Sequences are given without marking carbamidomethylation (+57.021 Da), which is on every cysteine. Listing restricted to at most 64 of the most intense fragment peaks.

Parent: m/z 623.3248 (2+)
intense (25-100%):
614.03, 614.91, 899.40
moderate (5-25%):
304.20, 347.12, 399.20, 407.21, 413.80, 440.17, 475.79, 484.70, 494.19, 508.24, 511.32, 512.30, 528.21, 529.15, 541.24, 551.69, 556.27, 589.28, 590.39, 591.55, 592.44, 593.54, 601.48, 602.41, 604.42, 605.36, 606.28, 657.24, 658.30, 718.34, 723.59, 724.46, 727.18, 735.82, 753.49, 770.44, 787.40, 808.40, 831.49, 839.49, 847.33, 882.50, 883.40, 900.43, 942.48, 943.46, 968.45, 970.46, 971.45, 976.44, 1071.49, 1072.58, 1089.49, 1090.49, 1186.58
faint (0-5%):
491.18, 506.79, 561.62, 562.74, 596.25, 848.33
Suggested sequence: RLEEELEATR (confidence 99%)
Chemical formula: C51H88N16O20
Matched intensity: 36%
Backbone bonds with an ion: 9 of 9
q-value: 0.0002
Taxon: Chlamydomonas reinhardtii
Neutral mass: 1244.635 Da
Peak annotations: y3 347.12 | y5 589.28 | y6 718.34 | y7 847.33 | y8 976.44 | y9 1089.49 | b3 399.20 | b4 528.21 | b5 657.24 | b6 770.44 | b7 899.40 | b8 970.46 | b9 1071.49 | b4-NH3 511.32 | a8 942.48 | b4+i 529.15 | y5+i 590.39 | b5+i 658.30 | y7+i 848.33 | b7+i 900.43 | b8+i 971.45 | b9+i 1072.58 | y9+i 1090.49

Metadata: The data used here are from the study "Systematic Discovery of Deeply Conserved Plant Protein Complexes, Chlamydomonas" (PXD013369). Sample from Chlamydomonas reinhardtii. Sample conditions: run type: fraction series; strain: UTEX 2337 (cell wall-less); material: whole cells; extract: nuclear extract (CelLytic PN kit); method: size exclusion fractionation (BioSep-SEC-s4000), Orbitrap Fusion; fraction: 14. Enzymatic digestion was performed using trypsin. MS2 resolution: low (0.5 m/z tolerance).